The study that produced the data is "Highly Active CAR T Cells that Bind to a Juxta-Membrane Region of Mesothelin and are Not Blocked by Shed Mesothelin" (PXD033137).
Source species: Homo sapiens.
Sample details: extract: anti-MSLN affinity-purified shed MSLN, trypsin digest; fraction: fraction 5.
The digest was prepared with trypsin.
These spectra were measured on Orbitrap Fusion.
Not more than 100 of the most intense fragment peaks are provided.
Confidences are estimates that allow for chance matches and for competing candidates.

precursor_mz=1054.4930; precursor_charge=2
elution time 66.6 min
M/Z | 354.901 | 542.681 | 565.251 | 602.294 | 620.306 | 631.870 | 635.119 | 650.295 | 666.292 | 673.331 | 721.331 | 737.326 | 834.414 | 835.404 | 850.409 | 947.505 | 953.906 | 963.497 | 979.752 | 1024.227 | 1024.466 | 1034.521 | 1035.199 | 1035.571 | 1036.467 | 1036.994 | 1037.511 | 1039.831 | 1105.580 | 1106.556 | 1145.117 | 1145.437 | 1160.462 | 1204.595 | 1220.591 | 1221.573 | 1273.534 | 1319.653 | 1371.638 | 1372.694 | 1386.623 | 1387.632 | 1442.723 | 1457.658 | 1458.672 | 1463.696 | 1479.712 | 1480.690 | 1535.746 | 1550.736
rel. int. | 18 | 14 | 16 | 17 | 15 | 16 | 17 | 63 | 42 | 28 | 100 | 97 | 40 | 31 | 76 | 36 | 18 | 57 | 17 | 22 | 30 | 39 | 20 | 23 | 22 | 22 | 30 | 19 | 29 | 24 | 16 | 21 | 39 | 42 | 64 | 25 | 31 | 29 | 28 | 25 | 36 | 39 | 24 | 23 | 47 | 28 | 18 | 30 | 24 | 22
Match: WELEAC(cam)VDAALLATQM(ox)DR
How sure: 99%
Mods: carbamidomethylation on C6 and oxidation on M16
Mass error: +0.0 ppm
Intensity explained: 36%
Bond coverage: 11 of 17
Protein: Mesothelin (MSLN, Q13421)
Position in protein: 321-338
Observed mass: 2106.971 Da
Order taken from the database: W1-E4, Q15-R18
Annotation: y4+ 565.25 | y11-NH3++ 602.29 | y5+ 666.29 | y6-CH4SO+ 673.33 | y6+ 737.33 | y7+ 850.41 | y8+ 963.50 | y9+ 1034.52 | y10+ 1105.58 | y11+ 1220.59 | y12+ 1319.65 | b12+ 1371.64 | b13+ 1442.72 | y13+ 1479.71 | y14+ 1550.74